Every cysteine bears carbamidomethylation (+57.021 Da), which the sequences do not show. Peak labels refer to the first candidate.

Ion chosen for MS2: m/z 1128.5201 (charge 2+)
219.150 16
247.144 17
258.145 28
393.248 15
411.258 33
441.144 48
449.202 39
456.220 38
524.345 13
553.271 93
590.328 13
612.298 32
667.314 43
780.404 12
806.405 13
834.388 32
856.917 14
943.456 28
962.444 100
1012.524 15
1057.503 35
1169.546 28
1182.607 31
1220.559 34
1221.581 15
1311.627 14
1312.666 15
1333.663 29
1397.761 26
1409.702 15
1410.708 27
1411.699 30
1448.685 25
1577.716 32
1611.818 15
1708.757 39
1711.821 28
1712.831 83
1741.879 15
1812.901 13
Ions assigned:
456.220  y4
553.271  y5 +P
667.314  y6 +N
780.404  y7 +I
943.456  y8 +Y
1057.503  y9 +N
1220.559  y10 +Y
1333.663  y11 +L
1448.685  y12 +D
1577.716  y13 +E
1708.757  y14 +M
247.144  b2 +VF
449.202  b4 +SD
219.150  a2
Ranked matches:
1) VFSDVMEDLYNYINPHN(deam)GK: very high
Theoretical neutral mass: 2255.0205 Da; Error: +2.3 ppm; Backbone bonds with an ion: 13 of 18; Protein: Ribonucleoside-diphosphate reductase large subunit (RRM1, P23921); Position in protein: 93-111; Species: Homo sapiens

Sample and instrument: Biological source: Homo sapiens. Experimental condition: run type: fraction series; strain: Hep3B; material: cells; health: hepatocellular carcinoma; method: Q Exactive, data-dependent LC-MS/MS; fraction: fraction 15. Fragment ions were generated by HCD.